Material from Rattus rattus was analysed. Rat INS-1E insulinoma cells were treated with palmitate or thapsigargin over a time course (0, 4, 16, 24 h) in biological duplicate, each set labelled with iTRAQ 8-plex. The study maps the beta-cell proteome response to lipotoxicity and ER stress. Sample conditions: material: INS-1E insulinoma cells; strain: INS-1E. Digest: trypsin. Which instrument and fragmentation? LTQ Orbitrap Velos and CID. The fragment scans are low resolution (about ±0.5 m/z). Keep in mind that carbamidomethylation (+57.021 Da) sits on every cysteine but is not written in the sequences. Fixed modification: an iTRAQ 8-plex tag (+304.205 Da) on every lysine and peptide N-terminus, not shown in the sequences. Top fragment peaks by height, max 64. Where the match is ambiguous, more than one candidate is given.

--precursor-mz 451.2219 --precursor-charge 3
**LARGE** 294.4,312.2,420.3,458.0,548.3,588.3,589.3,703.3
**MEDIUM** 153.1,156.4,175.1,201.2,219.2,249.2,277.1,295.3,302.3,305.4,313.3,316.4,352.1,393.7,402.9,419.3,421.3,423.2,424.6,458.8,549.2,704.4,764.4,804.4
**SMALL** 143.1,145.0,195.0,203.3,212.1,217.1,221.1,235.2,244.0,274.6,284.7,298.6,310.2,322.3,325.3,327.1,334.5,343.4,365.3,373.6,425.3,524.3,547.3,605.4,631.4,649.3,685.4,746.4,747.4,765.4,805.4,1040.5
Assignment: DQTDFEHR (prob. 99%)
Formula: C50[13C]7H86N17[15N]O20; Theoretical neutral mass: 1350.6471 Da; Precursor error: -2.4 ppm; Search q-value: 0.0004; Source protein: ATP-dependent 6-phosphofructokinase, muscle type (Pfkm, P47858); Protein positions: 728-735; Observed mass: 1350.644 Da; Order taken from the database: none
Peak annotations:
175.1  y1
221.1  y3++
312.2  y2
352.1  y5++
402.9  y6++
420.3  b1
421.3  b1 13C
423.2  y3-H2O
548.3  b2
549.2  b2 13C
588.3  y4
631.4  b3-H2O
649.3  b3
685.4  y5-H2O
703.3  y5
704.4  y5 13C
746.4  b4-H2O
747.4  b4-NH3
764.4  b4
765.4  b4 13C
804.4  y6
805.4  y6 13C
1040.5  b6